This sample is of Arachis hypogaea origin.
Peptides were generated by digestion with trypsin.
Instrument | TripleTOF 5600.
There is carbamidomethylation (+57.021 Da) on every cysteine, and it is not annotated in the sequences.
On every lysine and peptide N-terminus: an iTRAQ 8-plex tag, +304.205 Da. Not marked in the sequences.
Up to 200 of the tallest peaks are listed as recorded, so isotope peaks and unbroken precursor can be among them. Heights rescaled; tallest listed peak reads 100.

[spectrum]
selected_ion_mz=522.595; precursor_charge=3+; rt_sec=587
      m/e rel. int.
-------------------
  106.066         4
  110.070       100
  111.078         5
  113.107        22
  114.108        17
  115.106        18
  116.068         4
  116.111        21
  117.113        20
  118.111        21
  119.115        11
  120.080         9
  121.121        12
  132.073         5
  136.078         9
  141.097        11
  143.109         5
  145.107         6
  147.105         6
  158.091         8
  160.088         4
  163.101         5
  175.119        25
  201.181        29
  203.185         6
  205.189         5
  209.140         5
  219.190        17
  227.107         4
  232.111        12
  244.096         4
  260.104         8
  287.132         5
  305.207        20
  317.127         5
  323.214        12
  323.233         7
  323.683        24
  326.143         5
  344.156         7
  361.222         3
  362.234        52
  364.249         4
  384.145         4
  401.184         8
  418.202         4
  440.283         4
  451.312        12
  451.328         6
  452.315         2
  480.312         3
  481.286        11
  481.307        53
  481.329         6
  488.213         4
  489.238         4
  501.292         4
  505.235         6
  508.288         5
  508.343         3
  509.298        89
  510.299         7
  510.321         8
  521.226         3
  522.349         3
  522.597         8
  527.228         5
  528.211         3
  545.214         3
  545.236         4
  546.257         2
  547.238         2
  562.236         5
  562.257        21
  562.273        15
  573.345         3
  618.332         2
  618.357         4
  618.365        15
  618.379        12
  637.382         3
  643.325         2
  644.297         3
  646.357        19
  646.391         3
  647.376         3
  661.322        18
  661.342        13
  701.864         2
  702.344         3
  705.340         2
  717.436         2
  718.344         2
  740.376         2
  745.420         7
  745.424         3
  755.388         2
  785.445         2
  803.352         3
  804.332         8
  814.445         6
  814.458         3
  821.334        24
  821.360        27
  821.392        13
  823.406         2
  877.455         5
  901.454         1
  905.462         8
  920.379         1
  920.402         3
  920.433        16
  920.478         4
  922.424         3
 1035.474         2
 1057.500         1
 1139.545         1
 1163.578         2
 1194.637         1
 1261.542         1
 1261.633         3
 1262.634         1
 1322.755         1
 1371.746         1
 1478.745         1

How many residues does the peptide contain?
Length: 12 residues.

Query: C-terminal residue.
That is arginine (R).

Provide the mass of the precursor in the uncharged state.
Mass (neutral) 1564.763 Da, computed as (m/z − 1.00728) × 3.

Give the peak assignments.
110.07 [imm. H]; 113.11 [reporter]; 114.11 [reporter]; 115.11 [reporter]; 116.11 [reporter]; 117.11 [reporter]; 118.11 [reporter]; 119.12 [reporter]; 121.12 [reporter]; 158.09 [y1-NH3]; 175.12 [y1]; 232.11 [int. VC-CO]; 260.10 [int. VC]; 287.13 [y2-NH3]; 317.13 [int. CVG]; 323.68 [b3^2]; 344.16 [y3-NH3]; 362.23 [b1]; 401.18 [y4-NH3]; 418.20 [y4]; 481.31 [a2]; 488.21 [y5-NH3]; 505.24 [y5]; 509.30 [b2]; 510.30 [b2 isotope]; 522.60 [prec^3]; 545.24 [y6-NH3]; 562.26 [y6]; 618.37 [a3]; 643.33 [y7-H2O]; 644.30 [y7-NH3]; 646.36 [b3]; 661.32 [y7]; 717.44 [a4]; 745.42 [b4]; 803.35 [y8-H2O]; 804.33 [y8-NH3]; 821.36 [y8]; 905.46 [b5]; 920.43 [y9]; 1057.50 [y10]

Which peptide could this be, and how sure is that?
GFHVCVGSGGER (99%)

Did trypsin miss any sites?
There are none.